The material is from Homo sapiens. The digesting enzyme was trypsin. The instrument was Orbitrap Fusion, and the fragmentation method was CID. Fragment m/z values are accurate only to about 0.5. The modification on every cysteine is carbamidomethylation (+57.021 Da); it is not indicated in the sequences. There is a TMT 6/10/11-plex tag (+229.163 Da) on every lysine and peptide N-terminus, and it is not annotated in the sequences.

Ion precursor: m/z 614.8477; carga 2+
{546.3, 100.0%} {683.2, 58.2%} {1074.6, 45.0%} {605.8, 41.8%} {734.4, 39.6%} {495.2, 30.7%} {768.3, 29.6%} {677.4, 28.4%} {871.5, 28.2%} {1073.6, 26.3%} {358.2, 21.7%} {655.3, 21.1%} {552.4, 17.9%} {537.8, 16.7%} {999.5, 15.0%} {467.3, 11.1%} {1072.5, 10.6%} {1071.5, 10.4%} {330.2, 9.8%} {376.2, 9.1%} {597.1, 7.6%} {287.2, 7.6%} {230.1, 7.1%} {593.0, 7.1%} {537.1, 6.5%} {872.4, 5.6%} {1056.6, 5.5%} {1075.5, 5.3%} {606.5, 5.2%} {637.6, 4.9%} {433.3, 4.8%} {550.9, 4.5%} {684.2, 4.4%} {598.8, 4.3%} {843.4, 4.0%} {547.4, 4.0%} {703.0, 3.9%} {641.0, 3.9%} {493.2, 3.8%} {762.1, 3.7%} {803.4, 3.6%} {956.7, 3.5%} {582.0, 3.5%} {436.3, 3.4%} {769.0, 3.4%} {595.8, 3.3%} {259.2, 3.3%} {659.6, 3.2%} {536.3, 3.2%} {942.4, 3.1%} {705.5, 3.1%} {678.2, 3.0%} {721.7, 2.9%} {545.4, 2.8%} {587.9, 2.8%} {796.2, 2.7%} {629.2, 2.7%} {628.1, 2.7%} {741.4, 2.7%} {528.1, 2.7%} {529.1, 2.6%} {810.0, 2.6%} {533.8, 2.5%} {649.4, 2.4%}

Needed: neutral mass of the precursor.
Take the m/z, subtract 1.00728, multiply what remains by 2, and you get 1227.681 Da.

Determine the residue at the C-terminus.
Lysine (K).

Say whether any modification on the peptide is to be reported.
Yes, it bears oxidation on P6.

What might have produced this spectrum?
GAHGMP[Oxidation]GK
Reliability: near certain
Runners-up: none close

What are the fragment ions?
259.2  a1
287.2  b1
330.2  a2
358.2  b2
376.2  y1
433.3  y2
436.3  y6^2+
467.3  a3
495.2  b3
546.3  y3
547.4  y3 isotope
552.4  b4
605.8  precursor-H2O^2+
655.3  a5
677.4  y4
678.2  y4 isotope
683.2  b5
684.2  b5 isotope
734.4  y5
871.5  y6
872.4  y6 isotope

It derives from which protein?
Collagen alpha-2(V) chain (COL5A2, P05997), residues 357 to 364.

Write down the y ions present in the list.
y1, y2, y3, y4, y5 and y6.